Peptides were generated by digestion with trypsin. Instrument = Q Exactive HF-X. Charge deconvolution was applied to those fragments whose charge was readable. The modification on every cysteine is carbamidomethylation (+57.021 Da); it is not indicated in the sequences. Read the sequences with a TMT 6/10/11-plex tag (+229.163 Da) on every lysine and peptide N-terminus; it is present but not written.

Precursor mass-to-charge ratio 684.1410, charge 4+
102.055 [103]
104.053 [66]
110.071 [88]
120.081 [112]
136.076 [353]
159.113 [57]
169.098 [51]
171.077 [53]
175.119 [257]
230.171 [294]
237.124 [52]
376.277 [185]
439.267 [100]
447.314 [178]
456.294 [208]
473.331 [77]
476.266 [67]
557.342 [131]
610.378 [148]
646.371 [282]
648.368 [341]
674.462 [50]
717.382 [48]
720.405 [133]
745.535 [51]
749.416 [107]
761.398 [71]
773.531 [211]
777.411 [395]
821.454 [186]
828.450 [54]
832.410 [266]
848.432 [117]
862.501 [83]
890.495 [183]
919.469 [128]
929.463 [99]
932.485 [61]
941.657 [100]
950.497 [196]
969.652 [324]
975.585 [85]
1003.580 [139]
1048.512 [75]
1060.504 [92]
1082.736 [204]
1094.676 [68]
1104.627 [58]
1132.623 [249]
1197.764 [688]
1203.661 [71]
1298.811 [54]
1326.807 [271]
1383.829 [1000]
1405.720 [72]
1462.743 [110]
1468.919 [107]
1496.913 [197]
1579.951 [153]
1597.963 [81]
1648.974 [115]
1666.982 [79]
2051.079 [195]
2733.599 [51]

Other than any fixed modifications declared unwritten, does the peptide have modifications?
No modification to report.

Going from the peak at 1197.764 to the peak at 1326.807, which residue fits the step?
The separation is 129.043, consistent with glutamate (E) at residue mass 129.043.

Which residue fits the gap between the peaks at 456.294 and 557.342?
gap=101.048; residue=threonine (T); residue mass=101.048

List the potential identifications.
SKVPVLDEGLTSVETYTPAIR
Conf.: secure, 99%

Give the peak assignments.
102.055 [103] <immonium E>
104.053 [66] <none>
110.071 [88] <none>
120.081 [112] <none>
136.076 [353] <immonium Y>
159.113 [57] <none>
169.098 [51] <internal PA>
171.077 [53] <none>
175.119 [257] <y1+>
230.171 [294] <cleaved tag>
237.124 [52] <none>
376.277 [185] <none>
439.267 [100] <y4-NH3+>
447.314 [178] <none>
456.294 [208] <y4+>
473.331 [77] <none>
476.266 [67] <none>
557.342 [131] <y5+>
610.378 [148] <none>
646.371 [282] <none>
648.368 [341] <none>
674.462 [50] <b2+>
717.382 [48] <none>
720.405 [133] <y6+>
745.535 [51] <a3+>
749.416 [107] <none>
761.398 [71] <none>
773.531 [211] <b3+>
777.411 [395] <none>
821.454 [186] <y7+>
828.450 [54] <none>
832.410 [266] <none>
848.432 [117] <none>
862.501 [83] <none>
890.495 [183] <none>
919.469 [128] <none>
929.463 [99] <none>
932.485 [61] <y17++>
941.657 [100] <a5+>
950.497 [196] <y8+>
969.652 [324] <b5+>
975.585 [85] <none>
1003.580 [139] <none>
1048.512 [75] <none>
1060.504 [92] <none>
1082.736 [204] <b6+>
1094.676 [68] <none>
1104.627 [58] <none>
1132.623 [249] <none>
1197.764 [688] <b7+>
1203.661 [71] <none>
1298.811 [54] <a8+>
1326.807 [271] <b8+>
1383.829 [1000] <b9+>
1405.720 [72] <none>
1462.743 [110] <none>
1468.919 [107] <a10+>
1496.913 [197] <b10+>
1579.951 [153] <b11-H2O+>
1597.963 [81] <b11+>
1648.974 [115] <none>
1666.982 [79] <b12-H2O+>
2051.079 [195] <none>
2733.599 [51] <none>